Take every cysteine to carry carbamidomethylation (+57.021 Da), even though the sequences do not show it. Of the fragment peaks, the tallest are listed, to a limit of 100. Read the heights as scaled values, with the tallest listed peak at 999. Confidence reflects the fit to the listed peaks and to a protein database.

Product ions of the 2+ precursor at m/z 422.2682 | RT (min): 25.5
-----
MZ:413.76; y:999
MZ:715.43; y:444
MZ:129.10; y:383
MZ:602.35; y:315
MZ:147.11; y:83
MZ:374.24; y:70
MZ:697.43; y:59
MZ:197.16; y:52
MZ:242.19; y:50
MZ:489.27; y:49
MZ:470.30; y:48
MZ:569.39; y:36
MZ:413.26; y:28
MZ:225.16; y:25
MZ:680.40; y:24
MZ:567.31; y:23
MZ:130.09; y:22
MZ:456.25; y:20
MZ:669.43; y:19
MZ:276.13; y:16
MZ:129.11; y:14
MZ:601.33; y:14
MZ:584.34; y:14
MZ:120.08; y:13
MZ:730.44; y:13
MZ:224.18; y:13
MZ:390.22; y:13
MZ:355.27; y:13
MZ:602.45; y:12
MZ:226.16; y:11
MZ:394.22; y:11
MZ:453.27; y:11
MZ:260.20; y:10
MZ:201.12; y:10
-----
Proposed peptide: KLLDNIK (confident)
Modifications: none | Theoretical neutral mass: 842.5226 Da | Mass error: -0.8 ppm | Matched intensity: 93% | Precursor neutral mass: 842.522 Da | Stretches of unproven order: none
Fragment ions: 129.10 -> y1-H2O; 130.09 -> y1-NH3; 147.11 -> y1; 224.18 -> b2-H2O; 225.16 -> b2-NH3; 242.19 -> b2; 260.20 -> y2; 355.27 -> b3; 374.24 -> y3; 413.26 -> precursor-H2O^2; 413.76 -> precursor-NH3^2; 453.27 -> b4-NH3; 456.25 -> LLDN internal; 470.30 -> b4; 489.27 -> y4; 567.31 -> b5-NH3; 584.34 -> b5; 602.35 -> y5; 669.43 -> a6; 680.40 -> b6-NH3; 697.43 -> b6; 715.43 -> y6

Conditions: Sample details: run type: standard. The spectra were recorded with HCD fragmentation. Material: synthetic peptides.